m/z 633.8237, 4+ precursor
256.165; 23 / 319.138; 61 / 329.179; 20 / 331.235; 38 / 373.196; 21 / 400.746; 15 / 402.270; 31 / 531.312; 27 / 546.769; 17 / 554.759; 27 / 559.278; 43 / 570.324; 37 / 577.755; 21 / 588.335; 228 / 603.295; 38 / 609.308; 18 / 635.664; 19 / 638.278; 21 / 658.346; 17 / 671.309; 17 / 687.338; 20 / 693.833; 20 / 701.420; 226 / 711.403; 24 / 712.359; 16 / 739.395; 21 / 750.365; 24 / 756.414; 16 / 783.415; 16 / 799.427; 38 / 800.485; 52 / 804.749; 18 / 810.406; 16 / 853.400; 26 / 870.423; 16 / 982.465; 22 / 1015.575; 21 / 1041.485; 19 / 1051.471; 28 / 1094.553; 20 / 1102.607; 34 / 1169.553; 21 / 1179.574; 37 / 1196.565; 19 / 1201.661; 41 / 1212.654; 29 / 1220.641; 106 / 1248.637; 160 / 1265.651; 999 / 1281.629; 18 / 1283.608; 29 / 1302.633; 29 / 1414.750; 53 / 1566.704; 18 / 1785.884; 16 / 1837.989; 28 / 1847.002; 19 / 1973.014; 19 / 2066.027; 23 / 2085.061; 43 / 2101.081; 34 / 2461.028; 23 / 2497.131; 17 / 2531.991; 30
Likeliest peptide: NGFIQSLKDDPSQSTNVLGEAK[+56.0262]K, very likely
Mods: propionylation on K22 | Formula: C109H178N30O39 | Bonds covered: 13 of 22 | Measured neutral mass: 2531.266 Da
Fragment ions:
| m/z | ion |
|---|---|
| 588.335 | y5 |
| 701.420 | y6 |
| 319.138 | b3 |
| 1414.750 | y13 |
| 800.485 | y7 |
| 331.235 | y2 |
| 570.324 | y5-H2O |
| 2101.081 | y19 |
| 1102.607 | y10 |
| 402.270 | y3 |
| 1302.633 | b12 |
| 1212.654 | y11-H2O |
| 531.312 | y4 |
| 750.365 | b14-H2O++ |
| 1015.575 | y9 |
| 329.179 | IQS internal |
| 1973.014 | y18 |
| 658.346 | y18+++ |
| 400.746 | y7++ |

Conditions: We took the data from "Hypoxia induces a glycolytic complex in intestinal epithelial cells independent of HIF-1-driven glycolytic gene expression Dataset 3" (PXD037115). The sample analysed here came from Homo sapiens. The study asks how hypoxia promotes glycolysis beyond HIF-1-driven transcription of glycolytic enzymes. Rate-limiting glycolytic enzymes were immunoprecipitated from Caco-2 intestinal epithelial cells kept in normoxia or hypoxia (1% O2), and their interactomes were analysed by mass spectrometry. Sample conditions: strain: Caco-2; material: cells. The digestion used trypsin. Measurements were performed with Q Exactive as the instrument. The software merged each recognised isotope cluster into one peak at charge 1.